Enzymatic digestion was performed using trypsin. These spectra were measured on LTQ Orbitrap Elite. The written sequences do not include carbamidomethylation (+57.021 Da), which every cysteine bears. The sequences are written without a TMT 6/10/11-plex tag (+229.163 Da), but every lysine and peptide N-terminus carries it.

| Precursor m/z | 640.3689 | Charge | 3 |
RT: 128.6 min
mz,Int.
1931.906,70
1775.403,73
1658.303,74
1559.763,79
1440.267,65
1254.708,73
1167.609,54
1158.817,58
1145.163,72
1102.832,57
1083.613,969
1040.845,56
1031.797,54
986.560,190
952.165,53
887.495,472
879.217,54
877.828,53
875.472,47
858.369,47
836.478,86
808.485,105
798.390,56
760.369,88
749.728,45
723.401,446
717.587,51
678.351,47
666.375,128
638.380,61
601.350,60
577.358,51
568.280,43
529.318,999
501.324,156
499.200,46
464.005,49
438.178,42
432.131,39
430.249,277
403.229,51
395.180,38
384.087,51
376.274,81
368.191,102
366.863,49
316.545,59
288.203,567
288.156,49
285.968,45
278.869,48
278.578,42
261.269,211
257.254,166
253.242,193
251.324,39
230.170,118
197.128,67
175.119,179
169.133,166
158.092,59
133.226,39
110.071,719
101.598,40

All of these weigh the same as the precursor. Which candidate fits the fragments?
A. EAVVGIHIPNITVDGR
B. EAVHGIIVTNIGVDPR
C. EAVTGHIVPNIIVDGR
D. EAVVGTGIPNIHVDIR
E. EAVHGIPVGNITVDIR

Answer: E, EAVHGIPVGNITVDIR.

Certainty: confident, 99%
What each peak is: {"110.07": "Imm-H", "158.09": "y1-NH3", "169.13": "int(PV-CO)", "175.12": "y1", "197.13": "int(PV)", "230.17": "tag ion", "288.20": "y2", "368.19": "int(PVGN)", "403.23": "y3", "430.25": "b2", "501.32": "a3", "529.32": "b3", "638.38": "a4", "666.38": "b4", "723.40": "b5", "808.49": "a6", "836.48": "b6", "887.50": "y8", "986.56": "y9", "1083.61": "y10"}